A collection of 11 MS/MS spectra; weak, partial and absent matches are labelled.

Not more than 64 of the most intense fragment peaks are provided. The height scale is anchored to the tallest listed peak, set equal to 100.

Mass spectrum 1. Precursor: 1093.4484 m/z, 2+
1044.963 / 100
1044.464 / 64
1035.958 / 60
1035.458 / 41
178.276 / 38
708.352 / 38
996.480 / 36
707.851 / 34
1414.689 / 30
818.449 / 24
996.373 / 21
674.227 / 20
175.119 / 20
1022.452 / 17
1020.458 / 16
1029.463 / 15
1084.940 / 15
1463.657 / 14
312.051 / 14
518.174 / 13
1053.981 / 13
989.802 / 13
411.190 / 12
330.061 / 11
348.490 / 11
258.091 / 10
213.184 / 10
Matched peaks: nothing assigned
Interpretation: unidentified

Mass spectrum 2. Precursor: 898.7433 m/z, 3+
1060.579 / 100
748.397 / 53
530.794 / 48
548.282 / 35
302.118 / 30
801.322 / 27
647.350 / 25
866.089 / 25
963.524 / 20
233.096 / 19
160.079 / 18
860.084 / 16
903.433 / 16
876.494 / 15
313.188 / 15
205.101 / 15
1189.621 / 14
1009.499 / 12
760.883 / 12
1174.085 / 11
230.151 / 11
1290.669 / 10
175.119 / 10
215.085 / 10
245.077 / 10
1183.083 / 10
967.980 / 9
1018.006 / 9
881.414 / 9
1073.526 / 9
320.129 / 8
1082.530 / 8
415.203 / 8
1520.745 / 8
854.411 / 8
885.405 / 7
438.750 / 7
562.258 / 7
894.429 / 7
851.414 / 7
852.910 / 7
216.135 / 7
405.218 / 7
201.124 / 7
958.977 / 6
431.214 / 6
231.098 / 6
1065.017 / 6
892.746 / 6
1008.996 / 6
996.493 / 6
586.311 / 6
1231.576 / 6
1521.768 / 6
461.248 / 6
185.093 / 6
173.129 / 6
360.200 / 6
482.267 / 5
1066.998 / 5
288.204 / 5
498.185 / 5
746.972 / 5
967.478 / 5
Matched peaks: 1060.579 is y10; 748.397 is y7; 530.794 is y10^2+; 548.282 is y5; 302.118 is b3-18; 647.350 is y6; 866.089 is prec-98^3+; 963.524 is y9; 233.096 is b2; 903.433 is y17-98^2+; 876.494 is y8; 313.188 is int(PSK); 205.101 is a2; 1189.621 is y11; 760.883 is y14^2+; 230.151 is int(TK); 1290.669 is y12; 175.119 is y1; 215.085 is b2-18; 967.980 is y18-98^2+ M+1; 1018.006 is y19-98^2+; 320.129 is b3; 1082.530 is y20-98^2+; 415.203 is b4-18; 438.750 is y8^2+; 562.258 is b5; 852.910 is y16-98^2+; 216.135 is int(SK); 201.124 is int(SL); 431.214 is int(TSLE); 231.098 is int(ET); 892.746 is prec-18^3+; 586.311 is y11-18^2+; 1231.576 is y22^2+; 461.248 is y4; 185.093 is int(PS); 173.129 is int(SL-28); 360.200 is y3; 482.267 is y9^2+; 1066.998 is y19^2+; 967.478 is y18-98^2+
Interpretation: MTSLETKTS[Phospho]DTETEPSKTVSTANR, probability 85%; alternatively MTSLETKT[Phospho]SDTETEPSKTVSTANR, probability 10%
Same sequence; the site is what is uncertain.

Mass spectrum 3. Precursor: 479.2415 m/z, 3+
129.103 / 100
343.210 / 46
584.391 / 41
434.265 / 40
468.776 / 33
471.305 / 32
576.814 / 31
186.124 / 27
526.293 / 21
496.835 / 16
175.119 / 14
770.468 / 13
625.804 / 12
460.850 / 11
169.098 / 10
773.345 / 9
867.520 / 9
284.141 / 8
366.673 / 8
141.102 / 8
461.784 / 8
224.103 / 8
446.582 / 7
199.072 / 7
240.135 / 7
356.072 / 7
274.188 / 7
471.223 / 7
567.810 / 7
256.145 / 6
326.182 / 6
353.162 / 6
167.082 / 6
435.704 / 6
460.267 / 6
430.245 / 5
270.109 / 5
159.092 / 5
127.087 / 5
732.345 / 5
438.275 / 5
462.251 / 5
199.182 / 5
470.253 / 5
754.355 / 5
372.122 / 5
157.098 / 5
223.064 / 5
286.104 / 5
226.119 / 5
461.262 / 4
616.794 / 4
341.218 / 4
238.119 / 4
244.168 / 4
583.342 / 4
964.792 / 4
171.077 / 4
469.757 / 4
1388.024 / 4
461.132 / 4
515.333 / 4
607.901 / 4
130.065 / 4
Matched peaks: 343.210 is y3; 584.391 is y5; 434.265 is y7^2+; 468.776 is y8-98^2+; 471.305 is y4; 576.814 is y10-98^2+; 186.124 is b2; 526.293 is y9-98^2+; 175.119 is y1; 770.468 is y6; 625.804 is y10^2+; 169.098 is b2-17; 867.520 is y7; 284.141 is int(PW); 446.582 is prec-98^3+; 471.223 is b5-98; 256.145 is int(PW-28); 326.182 is y3-17; 159.092 is imm. W; 754.355 is b7-98; 616.794 is y10-18^2+
Interpretation: GKTDS[Phospho]PWIKPAR, probability 99%

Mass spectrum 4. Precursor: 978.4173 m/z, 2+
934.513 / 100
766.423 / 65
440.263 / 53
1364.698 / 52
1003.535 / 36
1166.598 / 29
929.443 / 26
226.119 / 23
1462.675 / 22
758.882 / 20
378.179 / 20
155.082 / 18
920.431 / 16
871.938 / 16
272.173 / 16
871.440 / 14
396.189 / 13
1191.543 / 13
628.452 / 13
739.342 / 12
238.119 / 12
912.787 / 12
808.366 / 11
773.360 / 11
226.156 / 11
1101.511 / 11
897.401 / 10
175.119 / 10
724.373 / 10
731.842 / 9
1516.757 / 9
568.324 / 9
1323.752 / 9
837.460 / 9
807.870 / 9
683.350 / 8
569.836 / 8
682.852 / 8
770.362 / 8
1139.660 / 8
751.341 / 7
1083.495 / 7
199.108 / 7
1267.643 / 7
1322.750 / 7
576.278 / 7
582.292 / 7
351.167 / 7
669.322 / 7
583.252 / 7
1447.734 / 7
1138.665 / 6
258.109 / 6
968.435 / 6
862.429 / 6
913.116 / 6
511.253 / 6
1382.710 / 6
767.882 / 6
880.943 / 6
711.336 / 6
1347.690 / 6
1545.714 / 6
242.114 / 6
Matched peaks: 934.513 is y9; 766.423 is y7; 440.263 is y4; 1364.698 is y13-98; 1003.535 is y10-98; 1166.598 is y11-98; 226.119 is b3; 1462.675 is y13; 155.082 is b2; 272.173 is y2; 396.189 is b5-98; 773.360 is y14-98^2+; 1101.511 is y10; 175.119 is y1; 731.842 is y13^2+; 568.324 is y5; 837.460 is y8; 683.350 is y13-98^2+ M+1; 682.852 is y13-98^2+; 1083.495 is y10-18; 199.108 is int(PT); 1267.643 is y12-98; 1545.714 is y14-98
Interpretation: GPAST[Phospho]PTYS[Phospho]PAPTQPAPR, probability 95%; alternatively GPAS[Phospho]TPTYS[Phospho]PAPTQPAPR, probability 5%
Same sequence; the site is what is uncertain.

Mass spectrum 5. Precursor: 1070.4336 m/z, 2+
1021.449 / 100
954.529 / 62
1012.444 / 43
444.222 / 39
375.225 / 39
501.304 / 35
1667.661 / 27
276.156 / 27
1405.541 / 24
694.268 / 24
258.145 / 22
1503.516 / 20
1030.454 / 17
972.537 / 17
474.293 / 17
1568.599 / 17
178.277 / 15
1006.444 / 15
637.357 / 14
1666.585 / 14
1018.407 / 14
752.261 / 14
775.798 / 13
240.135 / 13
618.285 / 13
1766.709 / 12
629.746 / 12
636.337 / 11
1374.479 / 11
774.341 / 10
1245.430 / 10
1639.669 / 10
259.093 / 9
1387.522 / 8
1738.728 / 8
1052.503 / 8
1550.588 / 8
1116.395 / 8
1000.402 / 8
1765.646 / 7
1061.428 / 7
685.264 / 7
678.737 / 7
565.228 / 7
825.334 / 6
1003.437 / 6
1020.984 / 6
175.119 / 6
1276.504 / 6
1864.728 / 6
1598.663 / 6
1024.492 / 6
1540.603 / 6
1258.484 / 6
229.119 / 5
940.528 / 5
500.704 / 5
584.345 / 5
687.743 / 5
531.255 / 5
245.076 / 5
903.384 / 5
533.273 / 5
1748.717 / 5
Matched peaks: 1021.449 is prec-98^2+; 444.222 is b4; 375.225 is y3; 1667.661 is b15-98; 276.156 is y2; 1405.541 is b13-98; 258.145 is y2-18; 1503.516 is b13; 474.293 is y4; 1568.599 is b14-98; 637.357 is y5; 1666.585 is b14; 1018.407 is b10-98; 752.261 is b13^2+; 618.285 is b6; 1374.479 is b12; 774.341 is b8-98; 1245.430 is b11; 259.093 is int(EE); 1116.395 is b10; 1765.646 is b15; 1061.428 is prec-18^2+; 678.737 is b12-18^2+; 1276.504 is b12-98; 1864.728 is b16; 1598.663 is y14-98; 1024.492 is y8; 229.119 is int(VE); 687.743 is b12^2+; 531.255 is b5; 245.076 is int(ED); 903.384 is b9-98
Interpretation: RTADSSS[Phospho]SEDEEEYVVEK, probability 50%; alternatively RTADSSSS[Phospho]EDEEEYVVEK, probability 45%
Same sequence; the site is what is uncertain.

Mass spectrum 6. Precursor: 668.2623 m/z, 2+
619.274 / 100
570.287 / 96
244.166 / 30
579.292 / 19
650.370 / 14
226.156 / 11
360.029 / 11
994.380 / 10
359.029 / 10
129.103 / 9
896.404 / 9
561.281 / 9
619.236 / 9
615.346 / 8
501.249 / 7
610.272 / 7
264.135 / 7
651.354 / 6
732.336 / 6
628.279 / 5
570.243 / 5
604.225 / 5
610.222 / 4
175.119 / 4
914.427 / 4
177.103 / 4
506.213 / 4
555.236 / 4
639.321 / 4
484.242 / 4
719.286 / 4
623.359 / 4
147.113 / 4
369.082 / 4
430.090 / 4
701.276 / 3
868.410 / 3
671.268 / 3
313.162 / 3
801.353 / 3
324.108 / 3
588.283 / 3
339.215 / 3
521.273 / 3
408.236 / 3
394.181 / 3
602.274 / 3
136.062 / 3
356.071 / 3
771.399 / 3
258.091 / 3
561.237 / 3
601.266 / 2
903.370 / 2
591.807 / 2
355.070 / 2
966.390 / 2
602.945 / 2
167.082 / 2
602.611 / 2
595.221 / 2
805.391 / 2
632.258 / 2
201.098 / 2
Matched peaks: 619.274 is prec-98^2+; 244.166 is y2; 226.156 is y2-18; 994.380 is b9-98; 129.103 is y1-18; 501.249 is y4; 732.336 is y7; 506.213 is b4-98; 147.113 is y1; 801.353 is y8-98; 324.108 is b2; 588.283 is y5; 339.215 is b3-98; 258.091 is int(PC[Carbamidomethyl])
Interpretation: RS[Phospho]LS[Phospho]GSSPC[Carbamidomethyl]PK, probability 95%

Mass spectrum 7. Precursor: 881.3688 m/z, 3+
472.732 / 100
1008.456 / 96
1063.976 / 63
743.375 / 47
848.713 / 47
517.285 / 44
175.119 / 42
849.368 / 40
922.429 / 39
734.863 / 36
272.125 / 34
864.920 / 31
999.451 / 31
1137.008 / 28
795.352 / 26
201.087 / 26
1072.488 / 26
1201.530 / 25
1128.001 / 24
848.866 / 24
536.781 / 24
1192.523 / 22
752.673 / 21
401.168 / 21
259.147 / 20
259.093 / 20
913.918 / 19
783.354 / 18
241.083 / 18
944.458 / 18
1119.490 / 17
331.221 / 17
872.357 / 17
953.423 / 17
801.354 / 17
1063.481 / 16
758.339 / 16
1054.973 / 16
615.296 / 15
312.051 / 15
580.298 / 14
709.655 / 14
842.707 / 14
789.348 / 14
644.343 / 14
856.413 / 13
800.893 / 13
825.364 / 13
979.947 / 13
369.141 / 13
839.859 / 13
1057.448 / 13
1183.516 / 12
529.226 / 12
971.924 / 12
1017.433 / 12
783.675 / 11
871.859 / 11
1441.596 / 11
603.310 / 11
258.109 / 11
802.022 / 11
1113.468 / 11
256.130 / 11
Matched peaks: 472.732 is y9^2+; 1008.456 is y19-98^2+; 743.375 is y14-98^2+; 848.713 is prec-98^3+; 517.285 is y4; 175.119 is y1; 849.368 is b16-98^2+; 922.429 is y17-98^2+; 272.125 is b3; 864.920 is y16-98^2+; 1137.008 is y21-98^2+; 201.087 is int(AE); 1072.488 is y20-98^2+; 1201.530 is y22-98^2+; 536.781 is y10^2+; 401.168 is b4; 259.147 is y4^2+; 259.093 is int(EE); 783.354 is y14-18^2+; 241.083 is int(EE-18); 944.458 is y9; 331.221 is y2; 580.298 is y11^2+; 644.343 is y12^2+; 800.893 is y15-98^2+; 979.947 is y18-98^2+; 1057.448 is y19^2+; 529.226 is b5; 258.109 is int(EQ)
Interpretation: AAEEQGDDQDS[Phospho]EKSKPAGSDGERR, probability 98%

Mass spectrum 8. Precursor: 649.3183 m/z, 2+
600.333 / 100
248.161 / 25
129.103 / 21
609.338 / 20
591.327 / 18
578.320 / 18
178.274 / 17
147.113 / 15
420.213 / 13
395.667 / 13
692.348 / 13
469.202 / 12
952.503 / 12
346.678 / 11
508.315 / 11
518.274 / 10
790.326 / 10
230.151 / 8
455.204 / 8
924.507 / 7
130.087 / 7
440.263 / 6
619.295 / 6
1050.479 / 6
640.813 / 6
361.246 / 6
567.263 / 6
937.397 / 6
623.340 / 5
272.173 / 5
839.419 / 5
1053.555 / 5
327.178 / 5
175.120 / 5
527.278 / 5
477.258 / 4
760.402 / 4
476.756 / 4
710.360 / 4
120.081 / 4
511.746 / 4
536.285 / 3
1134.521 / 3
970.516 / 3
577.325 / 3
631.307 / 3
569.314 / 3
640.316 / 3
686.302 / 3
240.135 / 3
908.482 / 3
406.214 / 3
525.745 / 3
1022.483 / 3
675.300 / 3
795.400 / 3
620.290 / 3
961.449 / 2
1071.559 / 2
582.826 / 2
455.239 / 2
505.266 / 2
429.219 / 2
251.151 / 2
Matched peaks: 600.333 is prec-98^2+; 248.161 is y2; 129.103 is y1-18; 147.113 is y1; 420.213 is b7-98^2+; 395.667 is b6^2+; 692.348 is b6-98; 469.202 is b7^2+; 952.503 is b8-98; 346.678 is b6-98^2+; 508.315 is y4; 790.326 is b6; 230.151 is y2-18; 130.087 is y1-17; 440.263 is b4-98; 1050.479 is b8; 640.813 is prec-17^2+; 361.246 is y3; 567.263 is b9-18^2+; 937.397 is b7; 623.340 is y5; 839.419 is b7-98; 1053.555 is b9-98; 327.178 is b3-98; 527.278 is b9-98^2+; 477.258 is b8-98^2+ M+1; 760.402 is y6; 476.756 is b8-98^2+; 120.081 is imm. F; 511.746 is y8-18^2+; 577.325 is b5-98; 640.316 is prec-18^2+; 525.745 is b8^2+; 1022.483 is y8-18; 675.300 is b5; 251.151 is int(IH)
Interpretation: RTS[Phospho]IHDFLTK, probability 65%; alternatively RT[Phospho]SIHDFLTK, probability 35%
Same sequence; the site is what is uncertain.

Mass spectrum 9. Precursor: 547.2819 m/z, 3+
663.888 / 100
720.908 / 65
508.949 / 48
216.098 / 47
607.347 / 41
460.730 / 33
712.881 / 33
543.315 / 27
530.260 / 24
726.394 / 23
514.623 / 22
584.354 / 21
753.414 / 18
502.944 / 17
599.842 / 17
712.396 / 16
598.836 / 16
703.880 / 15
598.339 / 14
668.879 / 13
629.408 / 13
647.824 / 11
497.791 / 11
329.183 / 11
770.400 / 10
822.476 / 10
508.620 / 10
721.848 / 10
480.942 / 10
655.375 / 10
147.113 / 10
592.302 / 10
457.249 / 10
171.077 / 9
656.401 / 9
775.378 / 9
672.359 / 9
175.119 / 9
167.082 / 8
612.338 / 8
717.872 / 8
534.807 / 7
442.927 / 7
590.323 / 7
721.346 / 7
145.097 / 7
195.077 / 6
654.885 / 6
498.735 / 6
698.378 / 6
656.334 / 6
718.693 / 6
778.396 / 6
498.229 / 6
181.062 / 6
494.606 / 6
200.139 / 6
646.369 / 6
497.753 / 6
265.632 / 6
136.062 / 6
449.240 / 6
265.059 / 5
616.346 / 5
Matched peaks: 663.888 is y11-98^2+; 720.908 is y12-98^2+; 216.098 is b2; 607.347 is y10-98^2+; 712.881 is y11^2+; 543.315 is y9-98^2+; 514.623 is prec-98^3+; 584.354 is y5; 647.824 is y10-17^2+; 329.183 is b3; 147.113 is y1; 592.302 is y9^2+; 698.378 is b12-98^2+; 656.334 is y10^2+
Interpretation: TNLQYRS[Phospho]LPRPSK, probability 99%

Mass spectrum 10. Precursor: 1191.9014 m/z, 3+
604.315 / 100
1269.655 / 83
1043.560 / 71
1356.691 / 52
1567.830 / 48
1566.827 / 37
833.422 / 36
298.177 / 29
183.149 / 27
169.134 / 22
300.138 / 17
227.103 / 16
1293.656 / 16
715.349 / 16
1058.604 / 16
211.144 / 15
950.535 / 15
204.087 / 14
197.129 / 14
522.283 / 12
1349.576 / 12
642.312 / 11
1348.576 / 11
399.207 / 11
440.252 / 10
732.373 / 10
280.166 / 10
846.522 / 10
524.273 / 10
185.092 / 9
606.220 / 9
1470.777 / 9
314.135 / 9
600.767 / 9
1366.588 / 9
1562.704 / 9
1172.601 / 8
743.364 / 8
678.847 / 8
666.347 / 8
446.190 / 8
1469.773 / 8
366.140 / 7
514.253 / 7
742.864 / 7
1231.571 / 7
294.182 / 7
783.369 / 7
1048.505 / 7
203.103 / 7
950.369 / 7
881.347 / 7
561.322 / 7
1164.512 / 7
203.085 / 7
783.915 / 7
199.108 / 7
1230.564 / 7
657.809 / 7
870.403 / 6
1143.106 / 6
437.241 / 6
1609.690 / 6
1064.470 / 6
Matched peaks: nothing assigned
Interpretation: not identified

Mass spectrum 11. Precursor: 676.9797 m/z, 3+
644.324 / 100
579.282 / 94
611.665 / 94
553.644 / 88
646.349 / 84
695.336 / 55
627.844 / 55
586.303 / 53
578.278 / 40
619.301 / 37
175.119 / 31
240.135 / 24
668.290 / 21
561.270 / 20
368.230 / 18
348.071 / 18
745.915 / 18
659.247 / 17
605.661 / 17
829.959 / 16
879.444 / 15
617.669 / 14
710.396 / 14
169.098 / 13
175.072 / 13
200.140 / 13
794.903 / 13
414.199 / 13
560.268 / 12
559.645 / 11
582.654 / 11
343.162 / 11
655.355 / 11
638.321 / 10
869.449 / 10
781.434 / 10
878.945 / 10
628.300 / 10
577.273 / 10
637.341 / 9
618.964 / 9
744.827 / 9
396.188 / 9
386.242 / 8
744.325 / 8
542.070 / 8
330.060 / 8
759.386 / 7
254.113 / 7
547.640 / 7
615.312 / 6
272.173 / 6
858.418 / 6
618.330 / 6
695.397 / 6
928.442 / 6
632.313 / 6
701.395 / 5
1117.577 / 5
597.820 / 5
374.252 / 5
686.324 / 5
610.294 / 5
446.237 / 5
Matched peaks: nothing assigned
Interpretation: unassigned

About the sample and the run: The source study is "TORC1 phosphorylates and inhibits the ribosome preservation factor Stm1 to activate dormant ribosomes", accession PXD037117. Species in the dataset: Saccharomyces cerevisiae and Homo sapiens. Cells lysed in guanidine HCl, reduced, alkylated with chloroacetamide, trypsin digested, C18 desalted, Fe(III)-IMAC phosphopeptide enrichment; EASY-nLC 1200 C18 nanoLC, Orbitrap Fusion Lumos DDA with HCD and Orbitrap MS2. Recorded on Orbitrap Fusion Lumos.